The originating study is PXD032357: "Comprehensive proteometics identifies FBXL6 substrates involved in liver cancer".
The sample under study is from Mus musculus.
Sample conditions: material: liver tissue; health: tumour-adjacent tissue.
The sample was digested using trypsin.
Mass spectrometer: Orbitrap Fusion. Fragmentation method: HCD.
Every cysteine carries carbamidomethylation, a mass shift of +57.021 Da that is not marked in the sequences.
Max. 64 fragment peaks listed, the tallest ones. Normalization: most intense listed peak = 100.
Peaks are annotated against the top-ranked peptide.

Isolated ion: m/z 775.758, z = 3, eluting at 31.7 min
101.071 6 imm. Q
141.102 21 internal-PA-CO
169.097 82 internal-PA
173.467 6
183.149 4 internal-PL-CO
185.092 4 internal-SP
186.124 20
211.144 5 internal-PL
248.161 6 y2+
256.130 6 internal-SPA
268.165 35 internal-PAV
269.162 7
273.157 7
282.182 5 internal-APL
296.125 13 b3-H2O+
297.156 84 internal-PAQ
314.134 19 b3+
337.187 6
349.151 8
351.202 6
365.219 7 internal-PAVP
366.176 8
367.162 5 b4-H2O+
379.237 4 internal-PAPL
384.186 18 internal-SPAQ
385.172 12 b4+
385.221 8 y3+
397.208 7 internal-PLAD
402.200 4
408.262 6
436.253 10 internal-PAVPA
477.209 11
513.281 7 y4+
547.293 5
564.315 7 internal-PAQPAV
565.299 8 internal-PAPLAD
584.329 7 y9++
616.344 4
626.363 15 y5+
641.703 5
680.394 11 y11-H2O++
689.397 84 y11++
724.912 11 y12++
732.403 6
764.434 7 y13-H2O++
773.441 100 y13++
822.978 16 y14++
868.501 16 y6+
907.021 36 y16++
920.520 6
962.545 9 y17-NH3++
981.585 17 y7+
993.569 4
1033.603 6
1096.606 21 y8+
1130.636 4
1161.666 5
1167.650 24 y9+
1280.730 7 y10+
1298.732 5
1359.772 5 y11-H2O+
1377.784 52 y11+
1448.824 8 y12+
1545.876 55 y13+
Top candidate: [Acetyl]-SSPAQPAVPAPLADLK[GG]IQHTK [firm]
Modified residues: acetylation on the N-terminus and a diglycine remnant of ubiquitin on K16
Calculated mass: 2324.2488 Da
Intensity explained: 86%
Backbone bonds with an ion: 16 of 20
Neutral mass: 2324.252 Da
Order taken from the database: S1-P3, P6-A7, T20-K21